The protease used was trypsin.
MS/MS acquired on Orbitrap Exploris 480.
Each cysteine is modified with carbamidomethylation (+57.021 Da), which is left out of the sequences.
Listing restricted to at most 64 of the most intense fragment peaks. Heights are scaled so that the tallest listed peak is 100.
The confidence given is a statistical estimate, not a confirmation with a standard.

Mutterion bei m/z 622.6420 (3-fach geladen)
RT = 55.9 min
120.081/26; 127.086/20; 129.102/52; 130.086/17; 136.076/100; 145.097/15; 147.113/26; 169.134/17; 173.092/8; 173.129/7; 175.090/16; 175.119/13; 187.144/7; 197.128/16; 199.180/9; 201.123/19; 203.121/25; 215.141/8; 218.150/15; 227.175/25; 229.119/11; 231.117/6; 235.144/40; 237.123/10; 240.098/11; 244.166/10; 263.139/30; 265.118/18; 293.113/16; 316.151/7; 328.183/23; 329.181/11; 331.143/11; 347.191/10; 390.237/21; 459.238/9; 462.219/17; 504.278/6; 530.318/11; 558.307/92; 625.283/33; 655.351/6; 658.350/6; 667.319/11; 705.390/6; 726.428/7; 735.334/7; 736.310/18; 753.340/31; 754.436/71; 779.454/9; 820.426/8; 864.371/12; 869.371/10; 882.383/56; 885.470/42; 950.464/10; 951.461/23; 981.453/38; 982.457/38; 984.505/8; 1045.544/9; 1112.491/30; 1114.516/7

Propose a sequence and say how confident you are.
#1 KCGLVPVMVEQYDEAK (firm)

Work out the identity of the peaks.
* 147.113 = y1
* 218.150 = y2
* 347.191 = y3
* 462.219 = y4
* 625.283 = y5
* 753.340 = y6
* 882.383 = y7
* 981.453 = y8
* 1112.491 = y9
* 459.238 = b4
* 558.307 = b5
* 328.183 = b6^2
* 885.470 = b8
* 129.102 = y1-H2O
* 130.086 = y1-NH3
* 201.123 = y2-NH3
* 329.181 = y3-H2O
* 735.334 = y6-H2O
* 736.310 = y6-NH3
* 864.371 = y7-H2O
* 169.134 = VP-CO internal
* 197.128 = VP internal
* 203.121 = VM-CO internal
* 229.119 = VE internal
* 231.117 = VM internal
* 331.143 = CGL internal
* 136.076 = immonium Y
* 982.457 = y8+i